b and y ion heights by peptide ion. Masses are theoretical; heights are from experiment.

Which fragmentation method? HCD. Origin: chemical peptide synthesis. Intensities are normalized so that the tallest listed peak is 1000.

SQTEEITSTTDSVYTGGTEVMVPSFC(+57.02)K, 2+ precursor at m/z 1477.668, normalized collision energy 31
- 147.113 Th / 21 y1
- 216.098 Th / 35 b2
- 307.143 Th / 103 y2
- 317.146 Th / 15 b3
- 446.188 Th / 27 b4
- 454.212 Th / 29 y3
- 541.244 Th / 26 y4
- 575.231 Th / 84 b5
- 638.297 Th / 1000 y5
- 688.315 Th / 64 b6
- 737.365 Th / 151 y6
- 789.362 Th / 68 b7
- 868.406 Th / 70 y7
- 876.395 Th / 23 b8
- 967.474 Th / 45 y8
- 977.442 Th / 11 b9
- 989.450 Th / 4 y18++
- 1096.517 Th / 23 y9
- 1197.564 Th / 9 y10
- 1254.586 Th / 19 y11
- 1311.607 Th / 59 y12
- 1379.617 Th / 7 b13
- 1412.655 Th / 72 y13
- 1575.718 Th / 49 y14
- 1674.787 Th / 14 y15
- 1761.819 Th / 25 y16
- 1876.846 Th / 14 y17
- 1977.893 Th / 11 y18

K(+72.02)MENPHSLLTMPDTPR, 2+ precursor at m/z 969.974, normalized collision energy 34
- 175.119 Th / 844 y1
- 332.164 Th / 480 b2
- 373.219 Th / 722 y3
- 461.206 Th / 338 b3
- 585.299 Th / 784 y5
- 809.361 Th / 250 b6
- 817.387 Th / 568 y7
- 930.471 Th / 603 y8
- 1009.477 Th / 203 b8
- 1043.555 Th / 308 y9
- 1122.561 Th / 333 b9
- 1130.587 Th / 957 y10
- 1267.646 Th / 387 y11
- 1364.699 Th / 1000 y12

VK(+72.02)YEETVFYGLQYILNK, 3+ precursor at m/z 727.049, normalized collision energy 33
- 147.113 Th / 203 y1
- 244.166 Th / 17 y4++
- 261.156 Th / 569 y2
- 300.192 Th / 468 b2
- 374.240 Th / 571 y3
- 389.727 Th / 23 y6++
- 411.698 Th / 35 b6++
- 461.232 Th / 30 b7++
- 463.255 Th / 161 b3
- 487.324 Th / 359 y4
- 534.766 Th / 44 b8++
- 556.311 Th / 21 y9++
- 592.298 Th / 189 b4
- 644.808 Th / 40 b10++
- 650.387 Th / 490 y5
- 721.340 Th / 170 b5
- 778.446 Th / 330 y6
- 822.388 Th / 297 b6
- 891.530 Th / 203 y7
- 903.453 Th / 434 b14++
- 921.456 Th / 240 b7
- 948.551 Th / 1000 y8
- 1040.536 Th / 21 y16++
- 1068.525 Th / 142 b8
- 1111.615 Th / 519 y9
- 1258.683 Th / 237 y10
- 1288.610 Th / 36 b10

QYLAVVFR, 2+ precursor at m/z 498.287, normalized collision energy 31
- 175.119 Th / 1000 y1
- 292.129 Th / 85 b2
- 322.187 Th / 144 y2
- 421.256 Th / 295 y3
- 476.250 Th / 60 b4
- 520.324 Th / 445 y4
- 575.319 Th / 12 b5
- 591.361 Th / 663 y5
- 704.445 Th / 632 y6
- 821.456 Th / 6 b7
- 867.509 Th / 87 y7

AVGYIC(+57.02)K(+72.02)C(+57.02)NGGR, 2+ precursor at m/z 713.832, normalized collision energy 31
- 171.113 Th / 1000 b2
- 175.119 Th / 250 y1
- 228.134 Th / 819 b3
- 232.140 Th / 137 y2
- 289.162 Th / 390 y3
- 391.198 Th / 431 b4
- 403.205 Th / 223 y4
- 432.718 Th / 68 b7++
- 504.282 Th / 120 b5
- 518.737 Th / 4 y8++
- 563.235 Th / 35 y5
- 763.352 Th / 27 y6
- 1252.545 Th / 2 b11

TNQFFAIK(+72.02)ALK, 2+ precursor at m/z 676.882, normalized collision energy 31
- 147.113 Th / 297 y1
- 216.098 Th / 806 b2
- 260.197 Th / 175 y2
- 331.234 Th / 323 y3
- 344.156 Th / 484 b3
- 358.239 Th / 34 y6++
- 431.773 Th / 30 y7++
- 491.225 Th / 88 b4
- 505.308 Th / 28 y8++
- 531.350 Th / 522 y4
- 547.287 Th / 17 b9++
- 603.830 Th / 11 b10++
- 638.293 Th / 30 b5
- 644.434 Th / 382 y5
- 709.330 Th / 2 b6
- 715.471 Th / 553 y6
- 822.414 Th / 2 b7
- 862.540 Th / 1000 y7
- 1009.608 Th / 671 y8
- 1022.531 Th / 8 b8
- 1093.568 Th / 3 b9
- 1137.667 Th / 246 y9
- 1251.710 Th / 10 y10

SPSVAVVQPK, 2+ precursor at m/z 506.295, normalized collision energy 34
- 147.113 Th / 344 y1
- 185.092 Th / 624 b2
- 244.166 Th / 866 y2
- 272.124 Th / 300 b3
- 371.193 Th / 47 b4
- 372.224 Th / 172 y3
- 414.253 Th / 72 y8++
- 442.230 Th / 106 b5
- 462.779 Th / 106 y9++
- 471.293 Th / 241 y4
- 541.298 Th / 82 b6
- 570.361 Th / 306 y5
- 640.366 Th / 39 b7
- 641.398 Th / 1000 y6
- 740.466 Th / 303 y7
- 768.425 Th / 74 b8
- 827.499 Th / 632 y8
- 924.551 Th / 32 y9